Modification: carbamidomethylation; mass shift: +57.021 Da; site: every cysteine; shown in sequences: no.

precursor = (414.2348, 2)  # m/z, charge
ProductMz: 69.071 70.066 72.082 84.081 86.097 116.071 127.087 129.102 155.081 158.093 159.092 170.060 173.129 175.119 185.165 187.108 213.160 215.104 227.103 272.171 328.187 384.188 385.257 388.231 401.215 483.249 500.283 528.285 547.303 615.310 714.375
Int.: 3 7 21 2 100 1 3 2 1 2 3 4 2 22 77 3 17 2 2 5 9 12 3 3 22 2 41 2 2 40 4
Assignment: IVDVPER, 0.99
Calculated mass: 826.4549 Da
Backbone bonds with an ion: 5 of 6
From protein: Zinc-binding oxidoreductase (FRAAL1683, Q0RQ40)
Position in protein: 14-20
Taxon: Frankia alni
Observed mass: 826.455 Da
Residues the ladder does not order: P5-E6
Labelled peaks: 70.066 (imm. P); 72.082 (imm. V); 86.097 (imm. L/I); 158.093 (y1-17); 175.119 (y1); 185.165 (a2); 187.108 (int. VD-28); 213.160 (b2); 215.104 (int. VD); 227.103 (int. PE); 328.187 (b3); 384.188 (y3-17); 401.215 (y3); 500.283 (y4); 615.310 (y5); 714.375 (y6)

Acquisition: Species of origin: Frankia alni ACN14a. Digestion protease: trypsin. Instrument | Q Exactive.